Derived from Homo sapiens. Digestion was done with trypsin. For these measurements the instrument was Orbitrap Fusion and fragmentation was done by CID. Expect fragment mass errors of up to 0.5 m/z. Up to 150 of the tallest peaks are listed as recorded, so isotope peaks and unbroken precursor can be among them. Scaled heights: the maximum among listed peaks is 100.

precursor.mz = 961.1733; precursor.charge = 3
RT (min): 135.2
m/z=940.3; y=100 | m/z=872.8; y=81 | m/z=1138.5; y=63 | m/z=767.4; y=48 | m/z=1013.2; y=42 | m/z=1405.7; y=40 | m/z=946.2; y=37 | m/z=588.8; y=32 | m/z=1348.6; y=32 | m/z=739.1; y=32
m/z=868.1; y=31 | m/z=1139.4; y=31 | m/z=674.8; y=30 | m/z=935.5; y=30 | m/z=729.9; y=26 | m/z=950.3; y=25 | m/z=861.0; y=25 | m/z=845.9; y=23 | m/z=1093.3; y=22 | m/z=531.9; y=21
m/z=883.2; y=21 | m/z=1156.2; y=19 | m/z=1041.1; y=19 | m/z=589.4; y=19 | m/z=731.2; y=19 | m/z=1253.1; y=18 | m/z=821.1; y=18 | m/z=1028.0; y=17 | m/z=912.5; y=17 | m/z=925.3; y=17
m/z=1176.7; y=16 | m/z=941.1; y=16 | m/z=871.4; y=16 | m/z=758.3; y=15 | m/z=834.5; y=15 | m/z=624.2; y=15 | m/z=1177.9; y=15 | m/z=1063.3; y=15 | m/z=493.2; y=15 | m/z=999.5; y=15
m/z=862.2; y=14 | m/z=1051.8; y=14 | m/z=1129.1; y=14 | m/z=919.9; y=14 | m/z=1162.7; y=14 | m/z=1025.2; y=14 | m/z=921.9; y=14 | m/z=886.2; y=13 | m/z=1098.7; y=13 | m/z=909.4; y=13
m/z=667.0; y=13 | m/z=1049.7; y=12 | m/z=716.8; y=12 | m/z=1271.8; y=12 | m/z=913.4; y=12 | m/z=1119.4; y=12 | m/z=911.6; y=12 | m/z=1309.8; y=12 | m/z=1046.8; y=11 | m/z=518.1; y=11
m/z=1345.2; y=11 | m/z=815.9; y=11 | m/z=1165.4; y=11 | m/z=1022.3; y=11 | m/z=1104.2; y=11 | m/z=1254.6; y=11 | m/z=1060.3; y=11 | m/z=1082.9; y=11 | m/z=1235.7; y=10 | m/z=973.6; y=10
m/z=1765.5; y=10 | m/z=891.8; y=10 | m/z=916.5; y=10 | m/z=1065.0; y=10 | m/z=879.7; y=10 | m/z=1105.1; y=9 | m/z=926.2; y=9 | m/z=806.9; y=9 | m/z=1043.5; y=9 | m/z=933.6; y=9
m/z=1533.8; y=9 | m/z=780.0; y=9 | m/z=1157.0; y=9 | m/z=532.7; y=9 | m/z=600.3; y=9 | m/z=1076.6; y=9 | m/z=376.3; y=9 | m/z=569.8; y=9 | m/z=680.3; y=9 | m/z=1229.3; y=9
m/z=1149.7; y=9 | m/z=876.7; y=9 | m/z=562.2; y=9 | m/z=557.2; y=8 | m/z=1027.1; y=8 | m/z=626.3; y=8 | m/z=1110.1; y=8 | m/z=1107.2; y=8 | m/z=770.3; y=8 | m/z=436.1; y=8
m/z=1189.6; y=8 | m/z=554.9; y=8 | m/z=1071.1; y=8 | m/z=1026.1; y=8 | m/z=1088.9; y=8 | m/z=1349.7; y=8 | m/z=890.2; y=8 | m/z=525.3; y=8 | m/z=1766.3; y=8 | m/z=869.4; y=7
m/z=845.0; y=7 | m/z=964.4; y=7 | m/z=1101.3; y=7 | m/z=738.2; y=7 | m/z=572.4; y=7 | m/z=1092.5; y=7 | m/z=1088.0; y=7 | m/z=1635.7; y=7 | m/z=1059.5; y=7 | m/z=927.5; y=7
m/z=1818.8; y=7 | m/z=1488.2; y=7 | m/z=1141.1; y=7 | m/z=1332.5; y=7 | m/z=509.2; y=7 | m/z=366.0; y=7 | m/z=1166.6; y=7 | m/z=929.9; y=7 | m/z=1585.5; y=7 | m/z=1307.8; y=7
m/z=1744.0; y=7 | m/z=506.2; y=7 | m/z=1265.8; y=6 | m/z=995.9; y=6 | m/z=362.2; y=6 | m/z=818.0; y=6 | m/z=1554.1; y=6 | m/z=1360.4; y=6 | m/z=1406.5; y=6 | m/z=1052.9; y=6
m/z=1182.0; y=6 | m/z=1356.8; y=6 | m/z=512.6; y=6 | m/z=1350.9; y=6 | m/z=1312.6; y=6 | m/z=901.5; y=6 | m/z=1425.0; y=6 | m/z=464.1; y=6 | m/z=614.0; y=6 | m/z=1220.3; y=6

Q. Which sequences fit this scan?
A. (tmt)-K(tmt)QNAYIATQGPLPETMGDFWR
Match confidence: 0.99
Alternatives: none

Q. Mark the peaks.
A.
m/z 588.8: b6^2
m/z 626.3: y10^2
m/z 674.8: y11^2 or b8^2
m/z 680.3: y5
m/z 739.1: b9^2
m/z 767.4: y13^2 or b10^2
m/z 815.9: b11^2
m/z 818.0: y14^2
m/z 872.8: b12^2
m/z 1027.1: y18^2 or b15-H2O^2
m/z 1138.5: y9
m/z 1139.4: y9 M+1
m/z 1176.7: b6
m/z 1348.6: y11
m/z 1349.7: y11 M+1
m/z 1405.7: y12
m/z 1406.5: y12 M+1
m/z 1533.8: y13 or b10
m/z 1744.0: b12
m/z 1818.8: y16

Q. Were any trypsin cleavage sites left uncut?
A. The enzyme failed to cut after K1, giving a count of 1.

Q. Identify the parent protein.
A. Receptor-type tyrosine-protein phosphatase F (PTPRF, P10586), residues 1416 to 1436.

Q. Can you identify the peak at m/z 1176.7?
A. m/z 1176.7 is b6: the first 6 residues (KQNAYI), charge 1+.